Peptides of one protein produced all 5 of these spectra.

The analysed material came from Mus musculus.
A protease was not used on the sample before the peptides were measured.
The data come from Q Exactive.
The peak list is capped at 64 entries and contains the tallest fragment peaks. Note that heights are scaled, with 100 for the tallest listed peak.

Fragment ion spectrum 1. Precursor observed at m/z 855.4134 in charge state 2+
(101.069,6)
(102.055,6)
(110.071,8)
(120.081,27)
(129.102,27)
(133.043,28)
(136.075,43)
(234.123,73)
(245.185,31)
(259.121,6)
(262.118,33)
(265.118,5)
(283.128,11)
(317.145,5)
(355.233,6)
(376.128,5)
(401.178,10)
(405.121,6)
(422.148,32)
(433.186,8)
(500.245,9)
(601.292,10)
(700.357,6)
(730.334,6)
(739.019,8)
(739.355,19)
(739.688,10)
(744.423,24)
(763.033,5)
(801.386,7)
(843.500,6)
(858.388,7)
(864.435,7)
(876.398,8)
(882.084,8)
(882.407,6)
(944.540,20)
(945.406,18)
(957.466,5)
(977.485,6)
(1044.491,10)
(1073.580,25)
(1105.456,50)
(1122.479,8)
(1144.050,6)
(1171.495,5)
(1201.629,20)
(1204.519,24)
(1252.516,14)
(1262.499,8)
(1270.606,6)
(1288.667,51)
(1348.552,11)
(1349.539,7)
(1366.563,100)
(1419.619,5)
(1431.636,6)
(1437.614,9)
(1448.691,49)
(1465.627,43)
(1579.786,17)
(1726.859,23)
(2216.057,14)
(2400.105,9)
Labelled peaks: 245.185 = y2 +LL, 744.423 = y6, 843.500 = y7 +V, 944.540 = y8 +T, 1073.580 = y9 +E, 1201.629 = y10 +Q, 1288.667 = y11 +S, 1448.691 = y12 +C[Carbamidomethyl], 262.118 = b2 +NF, 422.148 = b3 +C[Carbamidomethyl], 1366.563 = b11, 1465.627 = b12 +V, 405.121 = b3-NH3, 1105.456 = b9-NH3, 1348.552 = b11-H2O, 1349.539 = b11-NH3, 234.123 = a2, 376.128 = internal-C[Carbamidomethyl]SQ, 401.178 = internal-RED, 500.245 = internal-VRED, 101.069 = Imm-Q, 102.055 = Imm-E, 120.081 = Imm-F, 133.043 = Imm-C(cam)
Hits:
  NFC[Carbamidomethyl]SQETVREDVLL - 0.99

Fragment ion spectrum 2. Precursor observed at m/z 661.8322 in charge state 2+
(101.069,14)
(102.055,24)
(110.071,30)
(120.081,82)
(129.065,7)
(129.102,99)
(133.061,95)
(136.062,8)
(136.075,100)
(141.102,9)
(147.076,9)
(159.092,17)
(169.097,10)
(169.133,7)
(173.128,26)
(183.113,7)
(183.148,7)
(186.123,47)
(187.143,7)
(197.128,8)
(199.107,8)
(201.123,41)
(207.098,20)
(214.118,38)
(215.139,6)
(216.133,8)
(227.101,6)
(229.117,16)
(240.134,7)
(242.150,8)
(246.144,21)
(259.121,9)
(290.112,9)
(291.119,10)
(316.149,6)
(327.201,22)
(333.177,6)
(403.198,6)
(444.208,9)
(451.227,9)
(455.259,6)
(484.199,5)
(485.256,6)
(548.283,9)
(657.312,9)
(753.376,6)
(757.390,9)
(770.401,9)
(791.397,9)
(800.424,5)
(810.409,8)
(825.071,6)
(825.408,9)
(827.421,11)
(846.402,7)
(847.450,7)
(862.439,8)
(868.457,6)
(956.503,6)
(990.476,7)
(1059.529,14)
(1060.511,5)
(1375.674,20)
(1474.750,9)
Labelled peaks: 133.061 = y1 +N, 246.144 = y2 +L, 333.177 = y3 +S, 214.118 = b2 +NV, 327.201 = b3 +L, 455.259 = b4 +Q, 657.312 = b6 +SD, 770.401 = b7 +L, 827.421 = b8 +G, 990.476 = b9 +Y, 229.117 = y2-NH3, 316.149 = y3-NH3, 753.376 = b7-NH3, 186.123 = a2, 444.208 = internal-LQSD, 101.069 = Imm-Q, 136.075 = Imm-Y
Hits:
  NVLQSDLGYSLN - 0.99

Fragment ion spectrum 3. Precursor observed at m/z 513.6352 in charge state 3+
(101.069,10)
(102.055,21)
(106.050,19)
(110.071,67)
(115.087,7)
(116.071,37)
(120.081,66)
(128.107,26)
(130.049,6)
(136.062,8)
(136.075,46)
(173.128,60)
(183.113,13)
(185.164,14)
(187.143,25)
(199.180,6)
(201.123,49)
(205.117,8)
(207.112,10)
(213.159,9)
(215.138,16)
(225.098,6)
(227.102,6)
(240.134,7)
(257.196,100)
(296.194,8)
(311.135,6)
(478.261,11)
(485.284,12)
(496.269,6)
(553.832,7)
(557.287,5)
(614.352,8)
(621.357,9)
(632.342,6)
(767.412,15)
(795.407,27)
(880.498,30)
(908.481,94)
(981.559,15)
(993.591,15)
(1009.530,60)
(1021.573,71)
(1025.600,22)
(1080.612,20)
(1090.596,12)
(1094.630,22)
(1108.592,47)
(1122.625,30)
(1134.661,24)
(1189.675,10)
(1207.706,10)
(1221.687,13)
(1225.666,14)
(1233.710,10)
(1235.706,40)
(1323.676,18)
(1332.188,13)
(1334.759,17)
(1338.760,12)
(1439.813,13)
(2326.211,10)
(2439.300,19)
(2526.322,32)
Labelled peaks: 106.050 = y1 +S, 205.117 = y2 +V, 1225.666 = y12, 1338.760 = y13 +L, 1439.813 = y14 +T, 201.123 = b2 +VT, 1108.592 = b11, 1221.687 = b12 +I, 1334.759 = b13 +L, 183.113 = b2-H2O, 296.194 = b3-H2O, 1090.596 = b11-H2O, 173.128 = a2, 1080.612 = a11, 101.069 = Imm-Q, 110.071 = Imm-H
Hits:
  VTLSGQKVTGHILVS - 0.98

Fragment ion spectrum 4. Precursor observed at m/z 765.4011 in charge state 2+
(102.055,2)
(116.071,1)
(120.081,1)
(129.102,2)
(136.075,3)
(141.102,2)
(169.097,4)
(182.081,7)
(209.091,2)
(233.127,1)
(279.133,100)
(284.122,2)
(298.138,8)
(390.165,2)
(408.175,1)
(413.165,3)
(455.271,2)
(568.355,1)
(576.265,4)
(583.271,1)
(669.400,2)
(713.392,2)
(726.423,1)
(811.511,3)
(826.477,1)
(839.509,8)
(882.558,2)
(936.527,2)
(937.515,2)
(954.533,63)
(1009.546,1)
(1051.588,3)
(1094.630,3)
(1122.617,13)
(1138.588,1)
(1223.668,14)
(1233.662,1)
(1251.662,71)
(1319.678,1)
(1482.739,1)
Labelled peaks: 182.081 = y1 +Y, 279.133 = y2 +P, 408.175 = y3 +E, 576.265 = y5 +PA, 455.271 = b5, 568.355 = b6 +I, 669.400 = b7 +T, 726.423 = b8 +G, 839.509 = b9 +L, 954.533 = b10 +D, 1051.588 = b11 +P, 1122.617 = b12 +A, 1251.662 = b13 +E, 390.165 = y3-H2O, 936.527 = b10-H2O, 937.515 = b10-NH3, 1233.662 = b13-H2O, 811.511 = a9, 1094.630 = a12, 1223.668 = a13, 141.102 = internal-PA-CO, 169.097 = internal-PA, 284.122 = internal-DPA, 298.138 = internal-PAE, 413.165 = internal-DPAE, 102.055 = Imm-E, 136.075 = Imm-Y
Hits:
  GAIGRITGLDPAEPY - 0.99

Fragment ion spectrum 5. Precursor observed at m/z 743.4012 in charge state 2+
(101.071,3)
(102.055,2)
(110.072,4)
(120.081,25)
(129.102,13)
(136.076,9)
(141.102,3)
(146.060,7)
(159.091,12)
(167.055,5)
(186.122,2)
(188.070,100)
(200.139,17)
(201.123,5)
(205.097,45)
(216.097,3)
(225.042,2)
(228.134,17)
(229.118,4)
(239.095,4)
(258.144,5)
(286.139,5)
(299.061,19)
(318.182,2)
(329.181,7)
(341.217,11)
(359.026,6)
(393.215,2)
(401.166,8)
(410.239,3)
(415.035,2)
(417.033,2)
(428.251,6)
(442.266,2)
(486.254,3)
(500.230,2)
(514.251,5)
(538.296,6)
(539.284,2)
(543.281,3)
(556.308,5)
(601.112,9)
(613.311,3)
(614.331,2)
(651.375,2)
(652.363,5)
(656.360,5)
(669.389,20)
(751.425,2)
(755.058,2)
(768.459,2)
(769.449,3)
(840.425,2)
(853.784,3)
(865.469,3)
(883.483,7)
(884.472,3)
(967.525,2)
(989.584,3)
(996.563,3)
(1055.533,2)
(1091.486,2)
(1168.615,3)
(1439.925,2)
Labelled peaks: 205.097 = y1 +W, 318.182 = y2 +I, 228.134 = b2 +NI, 341.217 = b3 +L, 428.251 = b4 +S, 556.308 = b5 +Q, 669.389 = b6 +I, 768.459 = b7 +V, 883.483 = b8 +D, 996.563 = b9 +I, 1168.615 = b11 +DG, 410.239 = b4-H2O, 538.296 = b5-H2O, 539.284 = b5-NH3, 651.375 = b6-H2O, 652.363 = b6-NH3, 751.425 = b7-NH3, 865.469 = b8-H2O, 200.139 = a2, 286.139 = internal-IDG, 329.181 = internal-LSQ, 401.166 = internal-DIDG, 442.266 = internal-ILSQ, 101.071 = Imm-Q, 159.091 = Imm-W
Hits:
  NILSQIVDIDGIW - 0.99

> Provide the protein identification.
Pancreatic triacylglycerol lipase (Pnlip, Q6P8U6).

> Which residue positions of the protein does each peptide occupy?
NVLQSDLGYSLN (150-161), GAIGRITGLDPAEPY (184-198), NILSQIVDIDGIW (257-269), VTLSGQKVTGHILVS (361-375), NFCSQETVREDVLL (447-460).

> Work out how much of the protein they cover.
69 of 465 residues, which is 15%.